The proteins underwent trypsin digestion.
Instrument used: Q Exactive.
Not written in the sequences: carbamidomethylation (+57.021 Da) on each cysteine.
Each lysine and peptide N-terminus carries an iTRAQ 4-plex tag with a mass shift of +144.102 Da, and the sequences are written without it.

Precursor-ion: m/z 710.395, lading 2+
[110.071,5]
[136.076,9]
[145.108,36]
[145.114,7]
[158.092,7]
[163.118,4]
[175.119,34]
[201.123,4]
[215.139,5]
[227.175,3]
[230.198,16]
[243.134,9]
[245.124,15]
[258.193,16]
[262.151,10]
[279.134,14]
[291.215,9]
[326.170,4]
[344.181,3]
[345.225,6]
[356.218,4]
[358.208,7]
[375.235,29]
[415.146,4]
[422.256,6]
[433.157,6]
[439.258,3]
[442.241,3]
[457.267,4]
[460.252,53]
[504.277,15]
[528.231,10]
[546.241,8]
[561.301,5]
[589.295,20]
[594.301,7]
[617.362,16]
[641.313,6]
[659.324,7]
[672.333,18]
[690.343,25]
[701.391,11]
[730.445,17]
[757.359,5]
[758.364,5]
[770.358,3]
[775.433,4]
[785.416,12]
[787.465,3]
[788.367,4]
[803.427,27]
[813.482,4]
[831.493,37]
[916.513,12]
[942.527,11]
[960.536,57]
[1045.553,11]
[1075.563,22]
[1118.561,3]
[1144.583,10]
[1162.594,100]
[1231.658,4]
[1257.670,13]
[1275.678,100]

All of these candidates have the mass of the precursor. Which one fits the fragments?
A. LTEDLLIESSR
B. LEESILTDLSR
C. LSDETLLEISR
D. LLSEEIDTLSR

C

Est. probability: 0.99
Peak labels: 175.119 [y1]; 262.151 [y2]; 375.235 [y3]; 504.277 [y4]; 617.362 [y5]; 730.445 [y6]; 831.493 [y7]; 960.536 [y8]; 1075.563 [y9]; 1162.594 [y10]; 258.193 [b1]; 345.225 [b2]; 460.252 [b3]; 589.295 [b4]; 690.343 [b5]; 803.427 [b6]; 916.513 [b7]; 1045.553 [b8]; 158.092 [y1-NH3]; 245.124 [y2-NH3]; 358.208 [y3-NH3]; 813.482 [y7-H2O]; 942.527 [y8-H2O]; 1144.583 [y10-H2O]; 442.241 [b3-H2O]; 672.333 [b5-H2O]; 785.416 [b6-H2O]; 230.198 [a1]; 561.301 [a4]; 775.433 [a6]; 701.391 [precursor-H2O 2+]; 201.123 [internal IS]; 215.139 [internal TL]; 227.175 [internal LL]; 243.134 [internal LE]; 326.170 [internal ETL-H2O]; 344.181 [internal ETL]; 356.218 [internal LLE]; 433.157 [internal SDET]; 457.267 [internal ETLL]; 145.108 [tag ion]